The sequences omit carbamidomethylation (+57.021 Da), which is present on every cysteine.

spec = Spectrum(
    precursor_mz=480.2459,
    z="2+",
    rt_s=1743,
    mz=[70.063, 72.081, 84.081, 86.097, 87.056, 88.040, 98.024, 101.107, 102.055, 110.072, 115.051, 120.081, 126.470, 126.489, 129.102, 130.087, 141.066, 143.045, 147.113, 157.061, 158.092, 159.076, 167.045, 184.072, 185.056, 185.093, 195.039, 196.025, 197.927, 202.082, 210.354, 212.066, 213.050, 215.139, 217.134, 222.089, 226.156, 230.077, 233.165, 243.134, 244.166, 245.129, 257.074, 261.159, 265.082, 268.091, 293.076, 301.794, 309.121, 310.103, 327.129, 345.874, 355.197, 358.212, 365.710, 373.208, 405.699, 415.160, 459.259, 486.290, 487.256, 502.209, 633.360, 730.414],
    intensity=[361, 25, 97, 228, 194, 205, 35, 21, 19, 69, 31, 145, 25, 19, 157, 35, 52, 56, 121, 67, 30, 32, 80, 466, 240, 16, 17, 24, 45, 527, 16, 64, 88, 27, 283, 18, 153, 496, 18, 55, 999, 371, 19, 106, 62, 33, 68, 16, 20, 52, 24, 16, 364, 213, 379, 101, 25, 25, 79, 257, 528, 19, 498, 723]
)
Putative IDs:
* NDPFIEPK, secure
Modifications: none | Chemical formula: C44H66N10O14 | Calculated monoisotopic mass: 958.4760 Da | Matched intensity: 78% | Bond coverage: 6 of 7 | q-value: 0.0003 | From protein: Glyceraldehyde-3-phosphate dehydrogenase (GPD, Q8WZN0)
Peaks accounted for:
- 147.113: y1
- 244.166: y2
- 373.208: y3
- 486.290: y4
- 633.360: y5
- 730.414: y6
- 365.710: y6 2+
- 230.077: b2
- 327.129: b3
- 129.102: y1-H2O
- 130.087: y1-NH3
- 226.156: y2-H2O
- 355.197: y3-H2O
- 212.066: b2-H2O
- 213.050: b2-NH3
- 309.121: b3-H2O
- 310.103: b3-NH3
- 87.056: a1
- 202.082: a2
- 215.139: int(IE-CO)
- 217.134: int(PF-CO)
- 233.165: int(FI-CO)
- 243.134: int(IE)
- 245.129: int(PF)
- 261.159: int(FI)
- 358.212: int(PFI)
- 487.256: int(PFIE)
- 84.081: imm. K-NH3
- 86.097: imm. L/I
- 88.040: imm. D
- 101.107: imm. K
- 102.055: imm. E
- 120.081: imm. F

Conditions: The analysed material came from Sordaria macrospora. Experimental condition: strain: R19027 (wild type); genotype: wild type; genome: PRJNA391581; material: mycelium; time: 7 days; medium: BMM liquid medium; method: trypsin digestion, pH 8. Protease used: trypsin.